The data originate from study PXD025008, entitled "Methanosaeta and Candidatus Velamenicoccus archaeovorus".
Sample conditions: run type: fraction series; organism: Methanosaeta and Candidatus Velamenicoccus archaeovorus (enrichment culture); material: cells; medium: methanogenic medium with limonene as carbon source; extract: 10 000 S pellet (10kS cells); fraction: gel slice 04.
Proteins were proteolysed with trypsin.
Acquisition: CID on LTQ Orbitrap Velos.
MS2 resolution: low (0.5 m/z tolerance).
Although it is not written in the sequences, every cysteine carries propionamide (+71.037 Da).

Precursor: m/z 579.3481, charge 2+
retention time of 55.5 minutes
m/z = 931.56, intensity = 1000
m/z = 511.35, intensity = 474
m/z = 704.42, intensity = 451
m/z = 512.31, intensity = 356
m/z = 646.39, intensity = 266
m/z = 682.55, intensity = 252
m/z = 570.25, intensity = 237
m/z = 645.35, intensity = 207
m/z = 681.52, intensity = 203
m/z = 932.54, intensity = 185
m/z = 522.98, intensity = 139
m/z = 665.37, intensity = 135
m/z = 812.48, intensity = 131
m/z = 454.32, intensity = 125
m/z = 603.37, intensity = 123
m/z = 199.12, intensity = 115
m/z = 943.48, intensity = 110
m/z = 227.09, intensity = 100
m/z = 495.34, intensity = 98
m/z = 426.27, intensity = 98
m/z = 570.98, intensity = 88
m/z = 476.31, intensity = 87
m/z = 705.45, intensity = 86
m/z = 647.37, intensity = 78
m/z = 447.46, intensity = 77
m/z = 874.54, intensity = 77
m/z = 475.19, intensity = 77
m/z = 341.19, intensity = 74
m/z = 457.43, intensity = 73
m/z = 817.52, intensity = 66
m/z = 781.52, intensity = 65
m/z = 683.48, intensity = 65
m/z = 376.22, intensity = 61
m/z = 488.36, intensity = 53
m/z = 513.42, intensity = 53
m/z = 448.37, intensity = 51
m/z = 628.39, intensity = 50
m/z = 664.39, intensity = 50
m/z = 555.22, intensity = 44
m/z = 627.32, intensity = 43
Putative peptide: LLGGLTDTLVR (confidence 99%)
Chemical formula: C51H92N14O16
Calculated mass: 1156.6816 Da
Precursor error: +0.1 ppm
Explained intensity: 48%
Cleavages seen: 7 of 10
Fragment assignments:
931.56: y9+
704.42: y6+
570.25: parent-H2O++
932.54: y9+ 13C
522.98: y10++
454.32: b5+
603.37: y5+
199.12: a2+
227.09: b2+
705.45: y6+ 13C
874.54: y8+
341.19: b4+
457.43: y9-H2O++
817.52: y7+
488.36: y4+
555.22: b6+